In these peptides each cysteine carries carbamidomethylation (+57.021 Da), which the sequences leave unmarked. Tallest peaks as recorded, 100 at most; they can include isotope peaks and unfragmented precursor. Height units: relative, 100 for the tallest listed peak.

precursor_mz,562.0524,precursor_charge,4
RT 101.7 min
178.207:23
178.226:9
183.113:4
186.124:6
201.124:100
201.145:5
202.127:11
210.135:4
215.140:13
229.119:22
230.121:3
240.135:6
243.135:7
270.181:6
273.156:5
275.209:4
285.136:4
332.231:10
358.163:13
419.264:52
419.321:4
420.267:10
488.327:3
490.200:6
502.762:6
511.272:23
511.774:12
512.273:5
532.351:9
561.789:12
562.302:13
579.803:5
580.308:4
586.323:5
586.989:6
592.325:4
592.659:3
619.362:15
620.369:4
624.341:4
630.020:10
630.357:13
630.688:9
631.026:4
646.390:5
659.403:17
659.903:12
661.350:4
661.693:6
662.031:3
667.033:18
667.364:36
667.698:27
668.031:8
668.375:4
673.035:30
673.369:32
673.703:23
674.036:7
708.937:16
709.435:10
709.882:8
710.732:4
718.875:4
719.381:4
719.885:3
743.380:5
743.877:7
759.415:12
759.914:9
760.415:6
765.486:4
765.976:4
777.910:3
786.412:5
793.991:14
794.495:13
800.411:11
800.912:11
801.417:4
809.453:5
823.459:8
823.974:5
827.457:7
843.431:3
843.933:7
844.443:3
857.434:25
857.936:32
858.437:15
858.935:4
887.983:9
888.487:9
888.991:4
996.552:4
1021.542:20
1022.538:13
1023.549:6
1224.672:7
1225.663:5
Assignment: DLEIEKVLFHPDYNISGKK
Confidence in the match: 0.99
Also possible: n/a
Elemental formula: C103H161N25O31
Monoisotopic mass: 2244.1790 Da
Error: +0.6 ppm
Intensity explained: 67%
Cleavages seen: 15 of 18
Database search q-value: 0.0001
Measured neutral mass: 2244.180 Da
Order not fixed by the main ion series: L8-F9, P11-D12
Ions assigned:
- 275.21: y(2)
- 332.23: y(3)
- 419.26: y(4)
- 210.14: y(4)^2
- 532.35: y(5)
- 646.39: y(6)
- 809.45: y(7)
- 1021.54: y(9)
- 511.27: y(9)^2
- 579.80: y(10)^2
- 709.88: y(12)^2
- 759.42: y(13)^2
- 823.46: y(14)^2
- 887.98: y(15)^2
- 592.33: y(15)^3
- 630.02: y(16)^3
- 673.04: y(17)^3
- 710.73: y(18)^3
- 229.12: b(2)
- 358.16: b(3)
- 827.46: b(7)
- 1224.67: b(10)
- 718.88: b(12)^2
- 800.41: b(13)^2
- 857.43: b(14)^2
- 502.76: y(9)-NH3^2
- 201.12: a(2)
- 186.12: internal-GK
- 215.14: internal-LE-CO
- 243.14: internal-LE
- 273.16: internal-SGK
- 285.14: internal-FH
- 488.33: internal-KVLF
- 490.20: internal-PDYN
- 202.13: a(2) iso1
- 230.12: b(2) iso1
- 420.27: y(4) iso1
- 511.77: y(9)^2 iso1
- 512.27: y(9)^2 iso2
- 580.31: y(10)^2 iso1
- 592.66: y(15)^3 iso1
- 630.36: y(16)^3 iso1
- 630.69: y(16)^3 iso2
- 631.03: y(16)^3 iso3
- 673.37: y(17)^3 iso1
- 673.70: y(17)^3 iso2
- 674.04: y(17)^3 iso3
- 719.38: b(12)^2 iso1
- 719.89: b(12)^2 iso2
- 759.91: y(13)^2 iso1
- 760.42: y(13)^2 iso2
- 800.91: b(13)^2 iso1
- 801.42: b(13)^2 iso2
- 857.94: b(14)^2 iso1
- 858.44: b(14)^2 iso2
- 858.94: b(14)^2 iso3
- 888.49: y(15)^2 iso1
- 888.99: y(15)^2 iso2
- 1022.54: y(9) iso1
- 1023.55: y(9) iso2

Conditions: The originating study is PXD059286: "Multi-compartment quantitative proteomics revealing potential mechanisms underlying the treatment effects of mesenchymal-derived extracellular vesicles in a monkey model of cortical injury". Organism of origin: Macaca mulatta. Proteins were digested with trypsin. The instrument in this experiment was Orbitrap Fusion Lumos; ions were fragmented by HCD.